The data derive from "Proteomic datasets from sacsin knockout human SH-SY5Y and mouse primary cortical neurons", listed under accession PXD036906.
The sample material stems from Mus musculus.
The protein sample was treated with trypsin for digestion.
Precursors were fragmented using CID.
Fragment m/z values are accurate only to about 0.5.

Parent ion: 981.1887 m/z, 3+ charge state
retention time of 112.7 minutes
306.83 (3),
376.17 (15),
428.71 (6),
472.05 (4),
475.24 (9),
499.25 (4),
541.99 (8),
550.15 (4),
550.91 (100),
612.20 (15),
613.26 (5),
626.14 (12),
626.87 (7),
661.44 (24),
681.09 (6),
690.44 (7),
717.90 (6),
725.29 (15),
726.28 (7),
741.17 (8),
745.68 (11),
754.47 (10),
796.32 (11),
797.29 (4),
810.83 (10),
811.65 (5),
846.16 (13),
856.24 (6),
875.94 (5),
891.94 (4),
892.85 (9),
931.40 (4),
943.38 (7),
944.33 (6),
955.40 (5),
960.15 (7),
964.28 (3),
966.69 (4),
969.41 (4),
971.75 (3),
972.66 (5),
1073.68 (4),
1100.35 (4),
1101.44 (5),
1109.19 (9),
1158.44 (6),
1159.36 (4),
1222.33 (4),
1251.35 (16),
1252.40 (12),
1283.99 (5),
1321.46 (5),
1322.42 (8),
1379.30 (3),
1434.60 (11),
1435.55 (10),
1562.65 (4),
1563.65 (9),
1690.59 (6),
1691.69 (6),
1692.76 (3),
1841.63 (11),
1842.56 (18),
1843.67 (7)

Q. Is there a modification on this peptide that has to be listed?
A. Yes, report a TMT 6/10/11-plex tag on the N-terminus, trioxidation on C14 and a TMT 6/10/11-plex tag on K21.

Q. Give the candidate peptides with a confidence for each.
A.
1. [TMT6plex]-GLVLIAFSQYLQQC[Trioxidation]PFDEHVK[TMT6plex], 0.90

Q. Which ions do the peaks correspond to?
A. 550.91 (y7++) | 661.44 (b10++) | 1251.35 (y8+) | 725.29 (b5+) | 376.17 (y1+) | 612.20 (y3+ or b4+) | 846.16 (b13++) | 626.14 (y8++) | 1252.40 (y8+ isotope) | 796.32 (b6+) | 1434.60 (b11+) | 1841.63 (b14+) | 745.68 (y10-NH3++ or y10-H2O++) | 1435.55 (b11+ isotope) | 810.83 (y11++) | 754.47 (y10++) | 475.24 (y2+) | 1109.19 (y16++) | 892.85 (y12++) | 741.17 (y4+) | 943.38 (b7+) | 726.28 (b5+ isotope) | 428.71 (y5++) | 717.90 (b11++) | 856.24 (y5+) | 1158.44 (b9+) | 1321.46 (b10+) | 797.29 (b6+ isotope) | 1562.65 (b12+) | 1159.36 (b9+ isotope) | 499.25 (b3+) | 1100.35 (y7+) | 1379.30 (y9+)